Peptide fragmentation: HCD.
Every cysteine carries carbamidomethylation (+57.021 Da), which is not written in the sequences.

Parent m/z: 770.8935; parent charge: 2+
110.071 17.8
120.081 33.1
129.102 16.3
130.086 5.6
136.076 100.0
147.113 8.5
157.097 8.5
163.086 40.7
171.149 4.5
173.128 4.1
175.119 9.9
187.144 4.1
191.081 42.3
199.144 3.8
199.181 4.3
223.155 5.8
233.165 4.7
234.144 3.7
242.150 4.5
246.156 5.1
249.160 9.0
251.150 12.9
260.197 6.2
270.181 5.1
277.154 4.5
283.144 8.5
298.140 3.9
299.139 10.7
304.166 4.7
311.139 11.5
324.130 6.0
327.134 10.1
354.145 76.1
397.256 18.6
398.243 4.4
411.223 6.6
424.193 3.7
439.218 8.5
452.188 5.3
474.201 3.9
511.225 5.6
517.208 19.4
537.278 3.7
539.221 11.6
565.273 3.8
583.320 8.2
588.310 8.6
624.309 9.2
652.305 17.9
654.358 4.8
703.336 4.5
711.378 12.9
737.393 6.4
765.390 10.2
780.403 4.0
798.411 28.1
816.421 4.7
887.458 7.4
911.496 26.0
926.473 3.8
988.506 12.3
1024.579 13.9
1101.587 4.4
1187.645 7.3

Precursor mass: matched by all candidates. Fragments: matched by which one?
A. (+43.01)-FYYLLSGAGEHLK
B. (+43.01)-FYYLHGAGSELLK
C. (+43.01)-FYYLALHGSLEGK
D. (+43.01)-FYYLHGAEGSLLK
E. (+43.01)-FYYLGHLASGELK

A, sequence (+43.01)-FYYLLSGAGEHLK. Count the b and y ions that match: 13 for A, 8 for B, 7 for C, 8 for D and 8 for E.

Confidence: firm
Assignments: 147.11 y1, 260.20 y2, 397.26 y3, 583.32 y5, 654.36 y6, 711.38 y7, 798.41 y8, 911.50 y9, 1024.58 y10, 1187.65 y11, 191.08 b1, 354.15 b2, 517.21 b3, 129.10 y1-18, 130.09 y1-17, 780.40 y8-18, 163.09 a1, 223.16 internal HL-28, 249.16 internal YL-28, 251.15 internal HL, 277.15 internal YL, 299.14 internal YY-28, 324.13 internal GEH, 327.13 internal YY, 110.07 immonium H, 120.08 immonium F, 136.08 immonium Y